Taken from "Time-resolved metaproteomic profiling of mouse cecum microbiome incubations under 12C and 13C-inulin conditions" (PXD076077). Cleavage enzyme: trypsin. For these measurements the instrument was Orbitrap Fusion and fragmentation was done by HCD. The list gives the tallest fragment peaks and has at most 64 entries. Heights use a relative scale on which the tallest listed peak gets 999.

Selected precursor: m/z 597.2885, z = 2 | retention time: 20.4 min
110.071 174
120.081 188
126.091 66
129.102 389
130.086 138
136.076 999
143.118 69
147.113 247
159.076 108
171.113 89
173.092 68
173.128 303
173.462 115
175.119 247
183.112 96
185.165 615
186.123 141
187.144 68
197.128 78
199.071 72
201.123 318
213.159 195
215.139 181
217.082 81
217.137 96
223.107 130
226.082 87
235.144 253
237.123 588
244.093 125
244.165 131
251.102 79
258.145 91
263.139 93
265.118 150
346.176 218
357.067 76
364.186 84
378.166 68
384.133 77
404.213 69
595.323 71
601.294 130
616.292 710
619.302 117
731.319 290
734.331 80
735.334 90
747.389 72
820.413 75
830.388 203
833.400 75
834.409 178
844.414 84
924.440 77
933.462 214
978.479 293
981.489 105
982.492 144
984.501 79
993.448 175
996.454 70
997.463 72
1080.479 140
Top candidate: LSYVDPDQEK
Match confidence: 0.99
Modifications: none | Theoretical neutral mass: 1192.5612 Da | Precursor mass error: +1.1 ppm | Share of listed intensity explained: 41% | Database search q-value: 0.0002 | Order taken from the database: P6-D7, Q8-E9
Matched peaks: 147.113 [y1], 404.213 [y3], 616.292 [y5], 731.319 [y6], 830.388 [y7], 993.448 [y8], 1080.479 [y9], 201.123 [b2], 364.186 [b3], 129.102 [y1-18], 130.086 [y1-17], 258.145 [y2-18], 183.112 [b2-18], 346.176 [b3-18], 173.128 [a2], 378.166 [internal YVD], 136.076 [Y immonium]